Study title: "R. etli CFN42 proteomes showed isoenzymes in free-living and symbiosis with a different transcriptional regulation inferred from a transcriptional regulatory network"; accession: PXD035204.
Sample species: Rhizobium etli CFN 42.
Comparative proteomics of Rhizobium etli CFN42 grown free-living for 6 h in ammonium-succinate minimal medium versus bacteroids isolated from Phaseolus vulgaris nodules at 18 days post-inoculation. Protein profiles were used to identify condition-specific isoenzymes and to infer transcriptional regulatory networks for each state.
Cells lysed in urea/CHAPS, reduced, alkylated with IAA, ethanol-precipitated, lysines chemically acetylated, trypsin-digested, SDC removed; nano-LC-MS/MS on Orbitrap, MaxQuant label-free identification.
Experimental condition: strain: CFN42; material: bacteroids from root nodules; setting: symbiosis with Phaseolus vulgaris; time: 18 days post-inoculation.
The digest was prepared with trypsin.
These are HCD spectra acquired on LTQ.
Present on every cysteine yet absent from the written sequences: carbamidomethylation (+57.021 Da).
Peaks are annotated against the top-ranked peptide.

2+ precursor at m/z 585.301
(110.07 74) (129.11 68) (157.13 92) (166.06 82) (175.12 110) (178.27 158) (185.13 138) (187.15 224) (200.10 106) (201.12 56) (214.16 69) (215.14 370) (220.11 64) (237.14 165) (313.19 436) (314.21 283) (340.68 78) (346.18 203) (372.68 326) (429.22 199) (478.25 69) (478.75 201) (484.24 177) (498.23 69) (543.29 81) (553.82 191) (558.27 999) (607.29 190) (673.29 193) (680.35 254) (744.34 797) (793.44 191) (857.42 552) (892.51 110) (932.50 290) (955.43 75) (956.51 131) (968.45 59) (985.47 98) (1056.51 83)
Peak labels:
y1 +R: 175.12
y3 +GN: 346.18
y5 +PD: 558.27
y6 +D: 673.29
y7 +A: 744.34
y8 +I: 857.42
y9 +Q: 985.47
y10 +A: 1056.51
b2 +IA: 185.13
b3 +Q: 313.19
y9-NH3: 968.45
y9-H2O++: 484.24
a2: 157.13
int(AQ): 200.10
Hits:
* IAQIADPDGNR (confidence 99%)
Modified residues: none
Elemental formula: C48H80N16O18
Calculated mass: 1168.5836 Da
Intensity explained: 50%
Backbone bonds with an ion: 8 of 10
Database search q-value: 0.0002
Neutral mass: 1168.587 Da
Apparently also in the isolation window: TLVIHEVM(ox)GR, 2+, precursor 585.82. Ions: b2 215.14, b3 314.21, y4 478.25, y5 607.29, y8 956.51